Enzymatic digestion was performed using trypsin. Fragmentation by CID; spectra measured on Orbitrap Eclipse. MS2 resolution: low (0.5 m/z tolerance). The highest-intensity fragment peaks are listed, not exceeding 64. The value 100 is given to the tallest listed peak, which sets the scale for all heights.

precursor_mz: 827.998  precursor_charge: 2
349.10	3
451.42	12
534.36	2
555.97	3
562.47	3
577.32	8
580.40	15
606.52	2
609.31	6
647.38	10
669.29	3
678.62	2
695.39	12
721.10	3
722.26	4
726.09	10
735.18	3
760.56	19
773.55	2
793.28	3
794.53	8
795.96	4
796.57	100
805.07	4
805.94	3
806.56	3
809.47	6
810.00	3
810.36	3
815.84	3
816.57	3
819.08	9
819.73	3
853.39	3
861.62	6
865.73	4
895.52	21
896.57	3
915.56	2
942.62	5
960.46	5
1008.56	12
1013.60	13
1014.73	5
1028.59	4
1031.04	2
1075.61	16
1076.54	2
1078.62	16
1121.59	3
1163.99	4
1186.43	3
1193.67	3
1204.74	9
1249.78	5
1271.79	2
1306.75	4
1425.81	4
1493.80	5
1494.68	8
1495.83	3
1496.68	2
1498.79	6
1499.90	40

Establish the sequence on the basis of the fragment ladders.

The precursor m/z of 827.998 at charge 2+ translates to a neutral mass of 1653.981 Da.

Beginning at water plus a proton (19.018), read the y ions from the C-terminus:
y1 451.42: +432.40 = K(+304.21)
y2 580.40: +128.98 = E
y3 695.39: +114.99 = D
y4 794.53: +99.14 = V
y5 895.52: +100.99 = T
y6 1008.56: +113.04 = L/I
y8 1249.78: +241.22 = a gap consistent with L/I + Q
End of the y ladder to MH+: 405.21 = T with the terminal +304.21

b ladder (N-terminus first), start = proton (1.007):
b2 534.36: +533.35 = a gap consistent with D + N, or Q + T, after taking off the terminal +304.21
b3 647.38: +113.02 = L/I
b4 760.56: +113.18 = L/I
b5 861.62: +101.06 = T
b7 1075.61: +213.99 = a gap consistent with D + V, or L/I + T
b8 1204.74: +129.13 = E
What remains between the final b ion and the whole peptide (MH+, less water)? 432.24 = K(+304.21)

Given the precursor mass, the b ion at 534.36 and the y ion at 1249.78 break bonds that are 128.14 apart: Q

We match the spectrum to [+304.2071]-TQLITVDEK[+304.2071], calculated mass 1653.980 Da. Caveat: nothing in these steps tells L from I.

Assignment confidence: secure, 99%
Fragment ions: y5 895.52 | b4 760.56 | b7 1075.61 | y2 580.40 | y1 451.42 | y6 1008.56 | y3 695.39 | b3 647.38 | parent-H2O^2 819.08 | b8 1204.74 | y4 794.53 | b5 861.62 | b6-H2O 942.62 | y8 1249.78 | y5 13C 896.57 | y2-H2O 562.47 | b2 534.36 | b7 13C 1076.54